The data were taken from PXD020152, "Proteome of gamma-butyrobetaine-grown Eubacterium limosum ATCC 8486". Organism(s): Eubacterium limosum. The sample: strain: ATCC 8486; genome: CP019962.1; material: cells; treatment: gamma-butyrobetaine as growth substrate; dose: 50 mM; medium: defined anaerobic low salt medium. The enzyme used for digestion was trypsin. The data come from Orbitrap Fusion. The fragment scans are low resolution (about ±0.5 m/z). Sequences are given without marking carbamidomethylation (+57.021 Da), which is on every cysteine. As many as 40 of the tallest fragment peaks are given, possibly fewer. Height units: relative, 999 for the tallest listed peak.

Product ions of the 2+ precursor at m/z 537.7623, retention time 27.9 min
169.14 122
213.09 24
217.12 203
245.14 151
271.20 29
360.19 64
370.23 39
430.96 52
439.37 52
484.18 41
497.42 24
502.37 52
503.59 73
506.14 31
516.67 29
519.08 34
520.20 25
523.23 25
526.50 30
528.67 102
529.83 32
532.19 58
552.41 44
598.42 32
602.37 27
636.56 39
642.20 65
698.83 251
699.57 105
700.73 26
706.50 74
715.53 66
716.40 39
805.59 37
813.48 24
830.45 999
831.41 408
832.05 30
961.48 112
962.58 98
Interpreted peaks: y6 830.45, y6 M+1 831.41, a2 217.12, b2 245.14, y7 961.48, precursor-H2O++ 528.67, y5 715.53, b3 360.19, y3 439.37, y4 552.41, y5 M+1 716.40, b5 636.56, b4 523.23, y6-NH3 813.48
Putative IDs: {"IMDYLYEK": 0.99}
Formula: C50H75N9O15S
Precursor mass error: -0.3 ppm
Matched intensity: 62%
Bond coverage: 5 of 7
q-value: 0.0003
Observed mass: 1073.510 Da
Order taken from the database: Y6-K8